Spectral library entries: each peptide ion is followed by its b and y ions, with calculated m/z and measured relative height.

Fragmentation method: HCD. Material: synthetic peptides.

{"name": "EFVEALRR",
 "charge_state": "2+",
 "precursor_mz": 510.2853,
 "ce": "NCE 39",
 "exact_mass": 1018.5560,
 "mz": [175.119,258.174,277.118,322.696,331.220,372.230,376.187,444.304,445.764,505.229,515.341,576.266,644.384,743.452,845.452,890.521],
 "intensity": [999,390,559,100,40,300,90,50,440,30,170,20,210,140,100,10],
 "ann": ["y1","y4++","b2","y5++","y2","y6++","b3","y3","y7++","b4","y4","b5","y5","y6","b7","y7"]}

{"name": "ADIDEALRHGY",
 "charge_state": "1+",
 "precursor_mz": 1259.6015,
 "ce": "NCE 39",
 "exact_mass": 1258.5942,
 "mz": [187.071,239.103,300.155,376.162,415.182,532.263,544.225,615.262,645.347,716.384,728.346,845.426,884.447,960.453,1021.506,1073.537,1078.528],
 "intensity": [100,30,150,999,300,130,300,230,60,270,40,609,190,40,20,380,20],
 "ann": ["b2","y2","b3","y3","b4","y4","b5","b6","y5","y6","b7","y7","b8","y8","b9","y9","b10"]}

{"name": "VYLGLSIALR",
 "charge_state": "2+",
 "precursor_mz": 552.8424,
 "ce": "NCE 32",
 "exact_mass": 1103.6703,
 "mz": [175.119,263.139,288.203,359.240,376.223,421.777,433.245,472.324,503.308,559.356,672.440,729.462,842.546,1005.609],
 "intensity": [60,529,30,120,30,20,50,160,10,390,140,839,999,150],
 "ann": ["y1","b2","y2","y3","b3","y8++","b4","y4","y9++","y5","y6","y7","y8","y9"]}

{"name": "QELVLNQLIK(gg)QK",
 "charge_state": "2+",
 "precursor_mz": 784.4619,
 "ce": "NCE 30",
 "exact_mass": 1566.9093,
 "mz": [147.113,258.108,275.171,371.193,470.261,493.293,517.309,549.835,583.345,599.369,630.393,647.380,655.911,697.388,711.409,743.477,825.446,871.536,938.531,985.579,1051.615,1098.663,1197.731,1293.753,1310.815,1421.811,1439.858],
 "intensity": [100,480,170,639,270,30,749,60,60,30,360,20,60,30,50,310,20,230,40,919,30,999,410,50,240,10,30],
 "ann": ["y1","b2","y2","b3","b4","y7++","y3","y8++","b5","y9++","y4","b10++","y10++","b6","b11++","y5","b7","y6","b8","y7","b9","y8","y9","b10","y10","b11","y11"]}

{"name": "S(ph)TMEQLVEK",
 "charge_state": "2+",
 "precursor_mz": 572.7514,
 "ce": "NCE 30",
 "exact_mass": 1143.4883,
 "mz": [147.113,269.053,276.155,375.224,438.728,488.308,616.366,745.409,876.450,977.497],
 "intensity": [330,50,230,160,110,170,220,999,430,120],
 "ann": ["y1","b2","y2","y3","y7++","y4","y5","y6","y7","y8"]}

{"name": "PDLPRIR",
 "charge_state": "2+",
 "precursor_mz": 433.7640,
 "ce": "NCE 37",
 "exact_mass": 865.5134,
 "mz": [175.119,213.087,271.182,288.203,326.171,327.724,444.304,541.357,579.325,654.441,692.409,769.468],
 "intensity": [280,470,230,60,40,999,20,130,60,60,20,50],
 "ann": ["y1","b2","y4++","y2","b3","y5++","y3","y4","b5","y5","b6","y6"]}